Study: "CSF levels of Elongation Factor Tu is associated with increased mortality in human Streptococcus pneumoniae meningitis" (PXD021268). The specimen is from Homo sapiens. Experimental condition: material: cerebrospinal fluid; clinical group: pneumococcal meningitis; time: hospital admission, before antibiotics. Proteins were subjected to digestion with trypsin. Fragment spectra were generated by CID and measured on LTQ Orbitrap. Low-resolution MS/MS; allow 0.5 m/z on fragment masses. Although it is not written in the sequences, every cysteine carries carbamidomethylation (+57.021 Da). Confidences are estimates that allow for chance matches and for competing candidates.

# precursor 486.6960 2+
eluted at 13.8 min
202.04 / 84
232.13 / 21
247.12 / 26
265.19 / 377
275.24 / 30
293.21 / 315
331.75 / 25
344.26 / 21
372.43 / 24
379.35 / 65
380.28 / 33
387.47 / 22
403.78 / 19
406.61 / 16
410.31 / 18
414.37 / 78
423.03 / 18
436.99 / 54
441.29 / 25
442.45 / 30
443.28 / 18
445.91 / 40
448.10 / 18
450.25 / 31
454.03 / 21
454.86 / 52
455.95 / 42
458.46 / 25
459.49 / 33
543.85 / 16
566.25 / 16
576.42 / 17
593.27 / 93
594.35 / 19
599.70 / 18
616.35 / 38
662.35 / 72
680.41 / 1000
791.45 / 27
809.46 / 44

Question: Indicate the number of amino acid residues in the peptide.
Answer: Peptide length = 8 residues.

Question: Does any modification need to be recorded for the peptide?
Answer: Yes, as follows: oxidation on M6.

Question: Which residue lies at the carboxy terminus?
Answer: Arginine, written R.

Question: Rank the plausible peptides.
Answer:
1. YESDVM[Oxidation]GR: confident

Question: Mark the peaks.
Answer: y_2 (232.13); a_2 (265.19); b_2-H2O (275.24); b_2 (293.21); y_3 (379.35); b_3 (380.28); y_5 (593.27); y_6-H2O (662.35); y_6 (680.41); y_7-H2O (791.45); y_7 (809.46)

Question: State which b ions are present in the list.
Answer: b2 and b3.

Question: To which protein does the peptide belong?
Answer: Alpha-2-macroglobulin (A2M, P01023), residues 708 to 715.

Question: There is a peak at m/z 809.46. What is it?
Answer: At m/z 809.46: y_7, corresponding to the last 7 residues (ESDVMGR), charge 1+.